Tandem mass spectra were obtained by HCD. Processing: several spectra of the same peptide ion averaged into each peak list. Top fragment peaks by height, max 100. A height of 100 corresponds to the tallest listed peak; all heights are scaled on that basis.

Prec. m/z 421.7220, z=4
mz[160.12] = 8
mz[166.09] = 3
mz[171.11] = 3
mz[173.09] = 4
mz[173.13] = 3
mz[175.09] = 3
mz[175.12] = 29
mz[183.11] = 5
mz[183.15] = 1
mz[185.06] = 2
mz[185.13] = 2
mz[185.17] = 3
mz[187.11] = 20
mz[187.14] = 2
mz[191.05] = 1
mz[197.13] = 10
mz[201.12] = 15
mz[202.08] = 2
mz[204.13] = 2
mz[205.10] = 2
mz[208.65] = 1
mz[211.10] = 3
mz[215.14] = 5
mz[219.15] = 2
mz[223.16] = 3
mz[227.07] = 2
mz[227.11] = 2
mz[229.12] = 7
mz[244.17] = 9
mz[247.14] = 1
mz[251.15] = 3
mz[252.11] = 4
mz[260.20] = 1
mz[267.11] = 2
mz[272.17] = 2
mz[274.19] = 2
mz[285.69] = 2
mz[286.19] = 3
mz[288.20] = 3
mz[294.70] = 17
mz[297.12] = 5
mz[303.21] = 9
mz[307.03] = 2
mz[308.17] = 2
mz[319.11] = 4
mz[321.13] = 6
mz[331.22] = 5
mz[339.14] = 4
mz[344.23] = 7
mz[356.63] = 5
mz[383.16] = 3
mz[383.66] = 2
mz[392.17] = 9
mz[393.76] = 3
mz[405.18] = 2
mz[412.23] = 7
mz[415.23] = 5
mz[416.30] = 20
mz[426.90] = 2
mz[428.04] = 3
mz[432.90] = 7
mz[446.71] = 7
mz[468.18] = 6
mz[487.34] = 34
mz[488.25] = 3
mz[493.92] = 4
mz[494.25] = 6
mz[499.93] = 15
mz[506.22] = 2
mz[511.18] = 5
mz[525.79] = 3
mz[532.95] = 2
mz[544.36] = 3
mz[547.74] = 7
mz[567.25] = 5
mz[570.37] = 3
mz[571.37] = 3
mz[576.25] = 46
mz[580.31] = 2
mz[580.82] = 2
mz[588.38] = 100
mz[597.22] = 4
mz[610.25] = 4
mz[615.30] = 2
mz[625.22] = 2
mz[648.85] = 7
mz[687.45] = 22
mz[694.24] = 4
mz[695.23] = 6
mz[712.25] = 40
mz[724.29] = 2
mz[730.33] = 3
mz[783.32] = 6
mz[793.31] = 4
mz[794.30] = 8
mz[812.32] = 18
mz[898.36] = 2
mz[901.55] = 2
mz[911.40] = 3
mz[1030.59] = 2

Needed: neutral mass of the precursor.
Neutral mass: 1682.859 Da; formula: (m/z − 1.00728) × 4.

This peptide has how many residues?
15 residues.

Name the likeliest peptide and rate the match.
SVSNHEEDVVTALKR (firm, 99%)

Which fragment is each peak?
175.12 -> y1 +R, 303.21 -> y2 +K, 416.30 -> y3 +L, 208.65 -> y3++, 487.34 -> y4 +A, 244.17 -> y4++, 588.38 -> y5 +T, 294.70 -> y5++, 687.45 -> y6 +V, 344.23 -> y6++, 393.76 -> y7++ +V, 901.55 -> y8 +D, 1030.59 -> y9 +E, 648.85 -> y11++ +HE, 432.90 -> y11+++, 499.93 -> y13+++ +SN, 532.95 -> y14+++ +V, 187.11 -> b2 +SV, 783.32 -> b7, 392.17 -> b7++, 898.36 -> b8 +D, 286.19 -> y2-NH3, 570.37 -> y5-H2O, 285.69 -> y5-H2O++, 383.16 -> b7-H2O++, 383.66 -> b7-NH3++, 173.09 -> internal TA, 173.13 -> internal VT-CO, 183.11 -> internal VT-H2O, 185.13 -> internal AL, 201.12 -> internal VT, 202.08 -> internal SN, 252.11 -> internal NH, 267.11 -> internal HE, 321.13 -> internal SNH-H2O, 339.14 -> internal SNH, 468.18 -> internal SNHE, 511.18 -> internal HEED

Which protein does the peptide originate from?
Nitrate/nitrite response regulator protein NarL (narL, P0AF28), residues 87 to 101.

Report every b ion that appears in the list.
b2, b7 and b8.